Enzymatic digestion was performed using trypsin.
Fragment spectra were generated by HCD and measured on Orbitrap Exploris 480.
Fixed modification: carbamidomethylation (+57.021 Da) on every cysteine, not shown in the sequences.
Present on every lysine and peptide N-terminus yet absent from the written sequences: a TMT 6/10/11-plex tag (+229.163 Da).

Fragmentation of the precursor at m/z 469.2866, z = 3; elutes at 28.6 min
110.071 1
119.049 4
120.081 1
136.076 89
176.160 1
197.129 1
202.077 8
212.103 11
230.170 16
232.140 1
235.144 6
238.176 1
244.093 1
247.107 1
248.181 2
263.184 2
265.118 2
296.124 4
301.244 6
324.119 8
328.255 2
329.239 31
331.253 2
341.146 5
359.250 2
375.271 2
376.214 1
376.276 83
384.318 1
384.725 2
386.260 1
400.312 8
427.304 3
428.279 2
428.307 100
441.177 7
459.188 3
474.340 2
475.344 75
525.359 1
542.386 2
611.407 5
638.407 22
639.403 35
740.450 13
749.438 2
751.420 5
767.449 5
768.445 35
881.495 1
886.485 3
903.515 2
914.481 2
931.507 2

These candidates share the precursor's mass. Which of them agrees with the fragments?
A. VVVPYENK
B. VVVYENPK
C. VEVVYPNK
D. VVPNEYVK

D
b and y ions matched to peaks: 3 for A, 3 for B, 2 for C and 12 for D.

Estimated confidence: almost certain, 99%
Ion assignments: y_1 376.276, y_2 475.344, y_2^2+ 238.176, y_3 638.407, y_4 767.449, y_5 881.495, b_1 329.239, b_2 428.307, b_3 525.359, b_4 639.403, b_5 768.445, b_6 931.507, y_1-NH3 359.250, y_4-H2O 749.438, b_5-NH3 751.420, b_6-NH3 914.481, a_1 301.244, a_2 400.312, a_4 611.407, a_5 740.450, a_6 903.515, internal-VP 197.129, internal-PN 212.103, internal-NE 244.093, internal-PNE 341.146, Y immonium 136.076, tag ion 230.170